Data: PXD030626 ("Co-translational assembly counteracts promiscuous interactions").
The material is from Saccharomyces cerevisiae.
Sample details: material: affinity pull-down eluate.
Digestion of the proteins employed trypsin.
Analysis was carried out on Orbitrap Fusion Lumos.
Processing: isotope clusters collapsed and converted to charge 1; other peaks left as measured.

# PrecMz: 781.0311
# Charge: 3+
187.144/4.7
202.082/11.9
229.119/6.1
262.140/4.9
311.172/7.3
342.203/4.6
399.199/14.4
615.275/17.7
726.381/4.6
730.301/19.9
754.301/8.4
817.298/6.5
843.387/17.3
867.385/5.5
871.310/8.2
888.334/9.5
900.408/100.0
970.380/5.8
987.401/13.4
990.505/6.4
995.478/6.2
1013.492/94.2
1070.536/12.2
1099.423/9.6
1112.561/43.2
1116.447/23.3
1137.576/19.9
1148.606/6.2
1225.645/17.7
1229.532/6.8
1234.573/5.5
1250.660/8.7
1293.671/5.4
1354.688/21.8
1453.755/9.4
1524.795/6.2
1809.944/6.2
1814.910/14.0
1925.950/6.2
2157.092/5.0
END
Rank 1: NSDDQQEAVELVIGLDSEHDK (confident, 99%)
Formula: C96H153N27O41
Precursor mass error: -0.1 ppm
Matched intensity: 79%
Backbone bonds with an ion: 13 of 20
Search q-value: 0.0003
From protein: Nucleoporin NUP188 (NUP188, P52593)
Neutral mass: 2340.071 Da
Residues the ladder does not order: N1-S2, D3-E7, S17-E18, D20-K21
Fragment annotation: 900.408 is y8 | 1013.492 is y9 | 1112.561 is y10 | 1116.447 is b10 | 1354.688 is y12 | 730.301 is y6 | 1225.645 is y11 | 615.275 is y5 | 843.387 is y7 | 399.199 is y3 | 987.401 is b9 | 202.082 is b2 | 1099.423 is b10-NH3 | 888.334 is b8 | 1453.755 is y13 | 871.310 is b8-NH3 | 1229.532 is b11 | 817.298 is b7 | 995.478 is y9-H2O | 1524.795 is y14 | 229.119 is int(VE) | 970.380 is b9-NH3 | 262.140 is y2 | 342.203 is int(VEL)